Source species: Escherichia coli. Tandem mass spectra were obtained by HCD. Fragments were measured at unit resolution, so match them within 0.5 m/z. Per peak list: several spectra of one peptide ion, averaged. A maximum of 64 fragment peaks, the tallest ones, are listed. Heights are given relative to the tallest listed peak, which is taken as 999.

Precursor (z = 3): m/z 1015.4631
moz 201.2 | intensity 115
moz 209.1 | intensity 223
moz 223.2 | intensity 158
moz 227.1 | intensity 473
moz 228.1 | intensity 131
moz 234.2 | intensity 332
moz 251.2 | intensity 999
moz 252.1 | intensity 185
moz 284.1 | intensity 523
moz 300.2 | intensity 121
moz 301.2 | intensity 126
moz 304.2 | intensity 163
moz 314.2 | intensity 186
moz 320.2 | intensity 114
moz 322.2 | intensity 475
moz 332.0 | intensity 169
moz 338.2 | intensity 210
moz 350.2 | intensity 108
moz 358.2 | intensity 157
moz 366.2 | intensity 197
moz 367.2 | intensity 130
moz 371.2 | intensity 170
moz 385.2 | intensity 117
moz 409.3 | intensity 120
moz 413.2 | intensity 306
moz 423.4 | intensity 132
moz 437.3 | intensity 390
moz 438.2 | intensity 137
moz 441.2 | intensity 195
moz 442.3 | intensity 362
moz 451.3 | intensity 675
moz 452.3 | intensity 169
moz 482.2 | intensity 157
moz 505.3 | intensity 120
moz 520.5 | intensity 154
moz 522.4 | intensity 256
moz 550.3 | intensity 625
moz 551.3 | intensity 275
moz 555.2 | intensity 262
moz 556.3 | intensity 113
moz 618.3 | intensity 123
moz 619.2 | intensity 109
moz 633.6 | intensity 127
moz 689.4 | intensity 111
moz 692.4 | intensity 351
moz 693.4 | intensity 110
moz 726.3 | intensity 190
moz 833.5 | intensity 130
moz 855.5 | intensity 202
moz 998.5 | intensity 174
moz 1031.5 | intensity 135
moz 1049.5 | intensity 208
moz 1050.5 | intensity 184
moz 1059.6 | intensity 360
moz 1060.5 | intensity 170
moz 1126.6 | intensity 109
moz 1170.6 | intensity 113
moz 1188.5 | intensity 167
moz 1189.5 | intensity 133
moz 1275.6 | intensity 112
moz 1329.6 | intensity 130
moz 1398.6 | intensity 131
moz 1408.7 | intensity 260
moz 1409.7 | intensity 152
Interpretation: IHAEVPADESPEMTEGYEGFYHL[+6.0201]ASMK
Certainty: 99%
PTMs: a heavy SILAC label on L23 | Monoisotopic mass: 3043.3675 Da | Backbone bonds with an ion: 13 of 26 | From protein: Peptidase T (pepT, P29745) | Location: 241-267
What each peak is: y5 (555.2) | y6 (692.4) | y7 (855.5) | y9 (1059.6) | y10 (1188.5) | y12 (1408.7) | y17 2+ (998.5) | b2 (251.2) | b3 (322.2) | b4 (451.3) | b5 (550.3) | b8 (833.5) | b10 (1049.5) | b12 (1275.6) | y10-H2O (1170.6) | b3-H2O (304.2) | b10-H2O (1031.5) | a2 (223.2) | a5 (522.4) | b4 isotope (452.3) | b5 isotope (551.3) | y5 isotope (556.3) | y6 isotope (693.4) | y9 isotope (1060.5) | y10 isotope (1189.5) | y12 isotope (1409.7)